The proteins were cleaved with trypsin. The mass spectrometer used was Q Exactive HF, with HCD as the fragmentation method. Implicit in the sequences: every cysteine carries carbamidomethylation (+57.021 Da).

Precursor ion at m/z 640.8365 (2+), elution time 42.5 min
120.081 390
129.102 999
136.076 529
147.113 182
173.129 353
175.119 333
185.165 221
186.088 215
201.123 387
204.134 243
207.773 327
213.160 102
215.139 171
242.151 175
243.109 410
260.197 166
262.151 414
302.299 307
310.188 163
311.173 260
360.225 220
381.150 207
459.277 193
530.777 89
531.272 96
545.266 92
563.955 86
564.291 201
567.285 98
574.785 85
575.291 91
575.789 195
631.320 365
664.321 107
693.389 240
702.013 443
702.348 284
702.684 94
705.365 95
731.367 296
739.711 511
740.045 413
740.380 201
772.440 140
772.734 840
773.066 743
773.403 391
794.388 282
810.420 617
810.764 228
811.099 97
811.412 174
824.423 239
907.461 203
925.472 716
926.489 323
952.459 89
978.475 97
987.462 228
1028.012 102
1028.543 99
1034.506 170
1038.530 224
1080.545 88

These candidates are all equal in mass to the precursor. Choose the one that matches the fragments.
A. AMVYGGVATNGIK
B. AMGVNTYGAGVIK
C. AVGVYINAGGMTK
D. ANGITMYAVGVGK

D, i.e. ANGITMYAVGVGK.

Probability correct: 99%
Marked peaks: y1 (147.113); y2 (204.134); y4 (360.225); y7 (693.389); y8 (824.423); y9 (925.472); b2 (186.088); b3 (243.109); b10 (978.475); y1-H2O (129.102); y9-H2O (907.461); Y immonium (136.076)